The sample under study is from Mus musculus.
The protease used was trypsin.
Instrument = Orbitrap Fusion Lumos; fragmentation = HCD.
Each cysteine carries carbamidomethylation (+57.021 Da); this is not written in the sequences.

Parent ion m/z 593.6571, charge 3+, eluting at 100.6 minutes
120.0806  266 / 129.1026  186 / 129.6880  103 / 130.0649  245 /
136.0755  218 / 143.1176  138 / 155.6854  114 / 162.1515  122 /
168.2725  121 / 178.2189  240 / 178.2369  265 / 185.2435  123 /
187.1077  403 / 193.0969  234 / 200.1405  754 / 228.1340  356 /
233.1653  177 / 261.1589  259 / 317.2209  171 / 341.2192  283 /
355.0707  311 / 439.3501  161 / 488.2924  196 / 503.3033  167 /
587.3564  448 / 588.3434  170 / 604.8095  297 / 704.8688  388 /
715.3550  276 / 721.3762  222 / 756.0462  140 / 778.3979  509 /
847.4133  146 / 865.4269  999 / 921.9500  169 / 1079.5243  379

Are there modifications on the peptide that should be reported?
None.

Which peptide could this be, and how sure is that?
NILFVIDVSGSMWGIK
Confidence in the match: 99%
Other possibilities: none in contention

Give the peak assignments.
317.2209 is y3, 503.3033 is y4, 721.3762 is y6, 778.3979 is y7, 865.4269 is y8, 1079.5243 is y10, 228.1340 is b2, 341.2192 is b3, 488.2924 is b4, 587.3564 is b5, 129.1026 is y1-H2O, 847.4133 is y8-H2O, 200.1405 is a2, 187.1077 is internal VS, 233.1653 is internal LF-CO, 261.1589 is internal LF, 120.0806 is imm(F)